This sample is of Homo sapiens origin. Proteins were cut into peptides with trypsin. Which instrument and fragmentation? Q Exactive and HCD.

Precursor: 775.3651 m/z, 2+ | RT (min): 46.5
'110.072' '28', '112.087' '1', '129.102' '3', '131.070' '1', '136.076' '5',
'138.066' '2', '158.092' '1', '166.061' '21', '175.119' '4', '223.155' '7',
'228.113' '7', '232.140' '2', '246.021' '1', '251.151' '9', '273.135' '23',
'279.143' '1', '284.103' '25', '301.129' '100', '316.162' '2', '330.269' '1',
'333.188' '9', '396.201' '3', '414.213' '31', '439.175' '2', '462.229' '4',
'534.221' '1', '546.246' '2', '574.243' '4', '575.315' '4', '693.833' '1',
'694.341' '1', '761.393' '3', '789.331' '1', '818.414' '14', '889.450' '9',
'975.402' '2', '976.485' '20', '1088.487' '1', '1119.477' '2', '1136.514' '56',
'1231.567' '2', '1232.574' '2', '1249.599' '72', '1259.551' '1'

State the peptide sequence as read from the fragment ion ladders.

The precursor is at m/z 775.3651, its charge is 2+, and its neutral mass is 1548.716 Da.

y series | from C-terminus | start H2O + H+ (19.018):
y1 175.119: +156.101 = R
y2 232.140: +57.021 = G
y3 333.188: +101.048 = T
y4 462.229: +129.041 = E
y5 575.315: +113.086 = L/I
y6 761.393: +186.078 = W
y7 818.414: +57.021 = G
y8 889.450: +71.036 = A
y9 976.485: +87.035 = S
y10 1136.514: +160.029 = C(+57.02)
y11 1249.599: +113.085 = L/I
Subtracting the last y ion from MH+: 300.12 = perhaps H + Y, or N + W (order unknown)

Reading from the N-terminal end, the b series starts at a proton (1.007):
b2 301.129: +300.122 = perhaps H + Y, or N + W (order unknown)
b3 414.213: +113.084 = L/I
b4 574.243: +160.030 = C(+57.02)
b(n) 789.331: +215.088 = perhaps N + T, or Q + S (order unknown)
b(n) 1088.487: +299.156 = perhaps L/I + W (order unknown)

Sequence with mass gaps: [300.122]LC(cam)SAGWLETGR. Leu and Ile weigh the same, so both are written L.

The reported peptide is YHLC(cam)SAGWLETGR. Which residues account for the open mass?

- YH: calculated 300.122, observed 300.122
Whole peptide: calculated 1548.714 Da, measured 1548.716.

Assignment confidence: 99%
Assignments: Imm-H 110.072, Imm-R-17 112.087, Imm-Y 136.076, y1-17 158.092, y1 175.119, internal-HL-28 223.155, y2 232.140, internal-HL 251.151, a2 273.135, b2 301.129, y3-17 316.162, y3 333.188, b3-18 396.201, b3 414.213, y4 462.229, a4 546.246, b4 574.243, y5 575.315, y12^2+ 693.833, y6 761.393, b7 789.331, y7 818.414, y8 889.450, y9 976.485, b9 1088.487, y10-17 1119.477, y10 1136.514, y11-17 1232.574, y11 1249.599